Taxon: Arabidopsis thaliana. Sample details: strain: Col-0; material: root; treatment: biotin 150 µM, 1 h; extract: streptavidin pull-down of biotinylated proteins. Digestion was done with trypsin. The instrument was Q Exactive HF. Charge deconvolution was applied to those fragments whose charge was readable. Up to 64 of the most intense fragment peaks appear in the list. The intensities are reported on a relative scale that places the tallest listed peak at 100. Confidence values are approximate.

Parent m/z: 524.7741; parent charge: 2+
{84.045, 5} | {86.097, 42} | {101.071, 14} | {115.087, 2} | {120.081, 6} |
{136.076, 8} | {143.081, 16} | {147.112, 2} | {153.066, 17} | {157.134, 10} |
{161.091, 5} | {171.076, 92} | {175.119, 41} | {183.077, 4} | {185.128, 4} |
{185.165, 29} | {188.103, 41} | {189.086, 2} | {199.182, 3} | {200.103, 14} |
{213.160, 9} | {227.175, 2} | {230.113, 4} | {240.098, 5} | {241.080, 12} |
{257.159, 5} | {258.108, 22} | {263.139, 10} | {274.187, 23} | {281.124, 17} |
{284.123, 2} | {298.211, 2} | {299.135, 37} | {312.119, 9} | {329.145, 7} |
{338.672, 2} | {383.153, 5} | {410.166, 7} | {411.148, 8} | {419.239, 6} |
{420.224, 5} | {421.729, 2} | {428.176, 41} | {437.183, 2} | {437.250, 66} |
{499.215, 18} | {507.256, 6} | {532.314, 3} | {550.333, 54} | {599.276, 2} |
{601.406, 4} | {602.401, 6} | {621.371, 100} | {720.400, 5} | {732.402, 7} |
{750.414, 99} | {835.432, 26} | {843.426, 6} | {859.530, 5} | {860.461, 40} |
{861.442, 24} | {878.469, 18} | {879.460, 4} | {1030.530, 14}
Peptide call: [+27.9949]-AAQEALYVR, probability 85%; something unlisted, probability 15%
Modified residues: formylation on the N-terminus
Backbone bonds with an ion: 7 of 8
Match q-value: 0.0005
Fragment matches: 621.371 y5; 750.414 y6; 171.076 b2; 437.250 y3; 550.333 y4; 86.097 imm(L/I); 428.176 b4; 175.119 y1; 860.461 y7-H2O; 299.135 b3; 861.442 y7-NH3; 274.187 y2; 258.108 int QE; 878.469 y7; 499.215 b5; 281.124 b3-H2O; 153.066 b2-H2O; 143.081 a2; 200.103 int AQ; 101.071 imm(Q); 157.134 int AL-CO; 263.139 int YV; 411.148 b4-NH3; 136.076 imm(Y); 329.145 int AQE; 732.402 y6-H2O; 410.166 b4-H2O; 419.239 y3-H2O; 240.098 int QE-H2O; 257.159 y2-NH3; 84.045 imm(E-H2O); 420.224 y3-NH3; 185.128 int AL; 230.113 int QE-CO